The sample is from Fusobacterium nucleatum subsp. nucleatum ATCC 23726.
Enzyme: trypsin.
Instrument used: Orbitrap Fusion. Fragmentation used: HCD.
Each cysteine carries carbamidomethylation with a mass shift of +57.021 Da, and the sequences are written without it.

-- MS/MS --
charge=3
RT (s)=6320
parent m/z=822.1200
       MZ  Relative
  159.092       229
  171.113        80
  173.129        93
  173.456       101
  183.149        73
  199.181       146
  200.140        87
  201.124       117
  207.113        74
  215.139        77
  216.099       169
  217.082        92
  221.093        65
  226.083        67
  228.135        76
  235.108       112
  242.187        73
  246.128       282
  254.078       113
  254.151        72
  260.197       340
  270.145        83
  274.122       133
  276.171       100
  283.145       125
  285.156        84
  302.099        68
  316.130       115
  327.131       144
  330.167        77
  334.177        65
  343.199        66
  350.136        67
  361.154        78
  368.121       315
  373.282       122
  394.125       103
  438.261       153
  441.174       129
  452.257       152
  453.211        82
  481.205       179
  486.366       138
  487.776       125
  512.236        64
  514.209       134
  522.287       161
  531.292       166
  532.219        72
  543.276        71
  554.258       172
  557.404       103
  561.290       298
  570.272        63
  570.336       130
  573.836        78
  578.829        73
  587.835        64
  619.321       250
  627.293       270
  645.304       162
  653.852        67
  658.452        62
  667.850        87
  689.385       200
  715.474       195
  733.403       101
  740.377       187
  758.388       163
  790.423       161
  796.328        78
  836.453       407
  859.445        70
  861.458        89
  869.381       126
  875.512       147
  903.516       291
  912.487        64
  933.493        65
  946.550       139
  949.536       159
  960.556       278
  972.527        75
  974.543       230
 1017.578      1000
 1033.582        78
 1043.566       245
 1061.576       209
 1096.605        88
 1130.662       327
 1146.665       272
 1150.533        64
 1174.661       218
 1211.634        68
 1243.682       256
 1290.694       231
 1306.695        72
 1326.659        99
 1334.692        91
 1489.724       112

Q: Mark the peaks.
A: 260.197 y2, 373.282 y3, 486.366 y4, 557.404 y5, 658.452 y6, 715.474 y7, 960.556 y10, 1017.578 y11, 1130.662 y12, 1290.694 y13, 570.336 b5, 733.403 b6, 790.423 b7, 452.257 b8++, 974.543 b9, 487.776 b9++, 1061.576 b10, 531.292 b10++, 1174.661 b11, 587.835 b11++, 1334.692 b12, 667.850 b12++, 242.187 y2-H2O, 1043.566 b10-H2O, 522.287 b10-H2O++, 578.829 b11-H2O++, 946.550 a9, 1033.582 a10, 1146.665 a11, 1306.695 a12, 228.135 int IGG, 285.156 int IGGG, 334.177 int YGL, 343.199 int GTAL, 350.136 int EYG, 361.154 int SLC

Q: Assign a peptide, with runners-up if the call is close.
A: KRGVEYGLASLCIGGGMGTALILK
Match probability: 99%

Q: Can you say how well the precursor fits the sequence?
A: The calculated m/z is 822.1187, so the error is +1.6 ppm.

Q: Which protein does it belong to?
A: Acetyl-CoA C-acetyltransferase (atoB, D5RE94), residues 376 to 399.

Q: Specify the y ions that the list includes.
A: y2, y3, y4, y5, y6, y7, y10, y11, y12 and y13.

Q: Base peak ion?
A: For m/z 1017.578, the assignment is y11: the last 11 residues (GGGMGTALILK), charge 1+.